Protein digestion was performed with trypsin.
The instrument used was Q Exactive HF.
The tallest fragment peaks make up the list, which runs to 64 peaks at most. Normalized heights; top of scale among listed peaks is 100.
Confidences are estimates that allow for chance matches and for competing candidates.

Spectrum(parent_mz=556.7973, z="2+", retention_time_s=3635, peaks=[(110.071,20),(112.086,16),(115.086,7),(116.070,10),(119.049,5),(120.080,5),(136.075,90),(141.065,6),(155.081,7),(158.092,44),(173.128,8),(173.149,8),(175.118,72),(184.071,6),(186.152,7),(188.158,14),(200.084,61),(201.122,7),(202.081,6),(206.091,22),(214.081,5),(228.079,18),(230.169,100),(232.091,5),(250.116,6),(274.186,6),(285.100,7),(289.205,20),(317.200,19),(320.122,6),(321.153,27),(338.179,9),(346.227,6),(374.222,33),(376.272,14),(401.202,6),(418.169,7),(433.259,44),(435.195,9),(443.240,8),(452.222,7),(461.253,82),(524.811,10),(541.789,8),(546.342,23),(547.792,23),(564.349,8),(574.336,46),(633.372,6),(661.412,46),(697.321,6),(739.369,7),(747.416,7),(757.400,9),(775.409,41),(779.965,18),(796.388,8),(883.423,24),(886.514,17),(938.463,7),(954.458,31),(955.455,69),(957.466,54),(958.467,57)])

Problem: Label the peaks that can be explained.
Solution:
112.09	immonium R-NH3
136.08	immonium Y
158.09	y1-NH3+
173.13	internal-SI-CO
175.12	y1+
184.07	internal-SN-H2O
201.12	internal-SI
202.08	internal-SN
230.17	tag ion
289.21	a1+
317.20	b1+
321.15	y2-NH3+
338.18	y2+
346.23	a2+
374.22	b2+
433.26	a3+
435.20	y3-NH3+
443.24	b3-H2O+
452.22	y3+
461.25	b3+
546.34	a4+
547.79	p-H2O++
574.34	b4+
739.37	y6+
747.42	a6+
757.40	b6-H2O+
775.41	b6+
796.39	y7+

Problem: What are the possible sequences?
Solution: (tmt)-SGSISNYR - confident, 99%

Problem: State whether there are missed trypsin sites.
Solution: No.

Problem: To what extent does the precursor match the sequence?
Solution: Calculated m/z 556.7985 implies an error of -2.2 ppm.

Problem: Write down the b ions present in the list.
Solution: b1, b2, b3, b4 and b6.

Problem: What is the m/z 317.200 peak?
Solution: m/z 317.200 is assigned as b1+, that is, the first residue (S), charge 1+.